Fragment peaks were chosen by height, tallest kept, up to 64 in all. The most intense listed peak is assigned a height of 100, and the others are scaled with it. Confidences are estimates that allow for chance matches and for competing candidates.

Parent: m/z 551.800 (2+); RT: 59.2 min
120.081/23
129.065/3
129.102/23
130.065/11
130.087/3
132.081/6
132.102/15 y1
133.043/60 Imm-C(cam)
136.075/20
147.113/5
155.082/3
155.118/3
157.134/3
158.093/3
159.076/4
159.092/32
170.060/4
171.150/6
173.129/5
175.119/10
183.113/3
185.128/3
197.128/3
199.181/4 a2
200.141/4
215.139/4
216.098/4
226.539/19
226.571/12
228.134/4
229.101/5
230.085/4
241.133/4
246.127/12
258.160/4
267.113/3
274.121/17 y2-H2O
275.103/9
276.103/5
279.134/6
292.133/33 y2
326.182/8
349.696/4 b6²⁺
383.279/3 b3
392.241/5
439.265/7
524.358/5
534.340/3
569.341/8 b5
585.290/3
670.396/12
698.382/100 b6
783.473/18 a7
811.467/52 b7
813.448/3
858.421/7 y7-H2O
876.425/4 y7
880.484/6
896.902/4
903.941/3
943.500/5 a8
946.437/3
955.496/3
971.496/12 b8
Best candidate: LIRGEEIC[+57.0215]L (prob. 99%)
Mods: carbamidomethylation on C8
Elemental formula: C47H83N13O15S
Calculated mass: 1101.5852 Da
Intensity explained: 50%
Bond coverage: 6 of 8
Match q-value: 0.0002
Taxon: Fervidobacterium pennivorans
Precursor neutral mass: 1101.585 Da
Residues the ladder does not order: G4-E5

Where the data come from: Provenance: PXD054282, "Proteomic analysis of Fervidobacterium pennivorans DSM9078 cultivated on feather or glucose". Source species: Fervidobacterium pennivorans DSM 9078. The sample: strain: DSM 9078; genome: CP003260. The protein sample was treated with trypsin for digestion. The mass spectrometer used for acquisition was Orbitrap Exploris 480.